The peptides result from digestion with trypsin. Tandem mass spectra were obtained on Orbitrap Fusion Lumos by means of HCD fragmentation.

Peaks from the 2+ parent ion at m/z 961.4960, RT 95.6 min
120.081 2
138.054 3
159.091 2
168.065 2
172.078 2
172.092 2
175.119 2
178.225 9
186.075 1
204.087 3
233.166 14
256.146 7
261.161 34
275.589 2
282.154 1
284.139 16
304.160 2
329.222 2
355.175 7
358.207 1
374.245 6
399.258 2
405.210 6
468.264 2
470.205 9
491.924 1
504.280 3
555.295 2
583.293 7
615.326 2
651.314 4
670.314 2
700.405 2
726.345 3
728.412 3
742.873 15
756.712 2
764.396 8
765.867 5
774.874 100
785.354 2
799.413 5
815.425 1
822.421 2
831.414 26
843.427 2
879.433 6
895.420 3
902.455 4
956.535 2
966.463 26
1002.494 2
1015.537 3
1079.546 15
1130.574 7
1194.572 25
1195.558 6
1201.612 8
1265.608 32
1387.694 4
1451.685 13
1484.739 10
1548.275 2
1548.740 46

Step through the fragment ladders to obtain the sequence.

The precursor is at m/z 961.4960, its charge is 2+, and its neutral mass is 1920.977 Da.

Starting from water plus a proton (19.018), the y series reads from the C-terminus:
y1 175.119: +156.101 = R
y2 304.160: +129.041 = E
y3 405.210: +101.050 = T
y4 504.280: +99.070 = V
y5 651.314: +147.034 = M(+15.99)
y6 764.396: +113.082 = L/I
y7 879.433: +115.037 = D
y8 966.463: +87.030 = S
y9 1079.546: +113.083 = L/I
y10 1194.572: +115.026 = D
y11 1265.608: +71.036 = A
y12 1451.685: +186.077 = W
y13 1548.740: +97.055 = P
Gap between the last y ion and the whole peptide (MH+): 373.24 = a gap, not read here

With a proton (1.007) as the starting point, the b ladder from the N-terminus reads:
b2 261.161: +260.154 = maybe F + L/I; order not shown
b3 374.245: +113.084 = L/I
b? 728.412: +354.167 = a gap, not read here
b? 956.535: +228.123 = maybe D + L/I, or E + V; order not shown

Putting the steps together: <260.154>LPWADLSDLM(ox)VTER. This is not a full sequence. Read L as L or I.

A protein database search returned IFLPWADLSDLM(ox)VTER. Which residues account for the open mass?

IF accounts for the 260.154 gap (calc. 260.152).
The peptide's calculated mass is 1920.966 Da.

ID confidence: confident
Assigned peaks: 175.119 [y1 +R], 304.160 [y2 +E], 405.210 [y3 +T], 504.280 [y4 +V], 651.314 [y5 +M(ox)], 764.396 [y6 +L], 879.433 [y7 +D], 966.463 [y8 +S], 1079.546 [y9 +L], 1194.572 [y10 +D], 1265.608 [y11 +A], 1451.685 [y12 +W], 726.345 [y12^2+], 1548.740 [y13 +P], 774.874 [y13^2+], 831.414 [y14^2+ +L], 261.161 [b2 +IF], 374.245 [b3 +L], 728.412 [b6 +PWA], 956.535 [b8 +DL], 700.405 [y6-CH4SO], 815.425 [y7-CH4SO], 902.455 [y8-CH4SO], 1130.574 [y10-CH4SO], 1201.612 [y11-CH4SO], 1387.694 [y12-CH4SO], 1484.739 [y13-CH4SO], 742.873 [y13-CH4SO^2+], 765.867 [y13-H2O^2+], 799.413 [y14-CH4SO^2+], 822.421 [y14-H2O^2+], 233.166 [a2], 256.146 [int(PW-CO)], 284.139 [int(PW)], 355.175 [int(PWA)], 468.264 [int(LPWA)], 470.205 [int(PWAD)], 583.293 [int(PWADL)], 120.081 [immonium F], 159.091 [immonium W]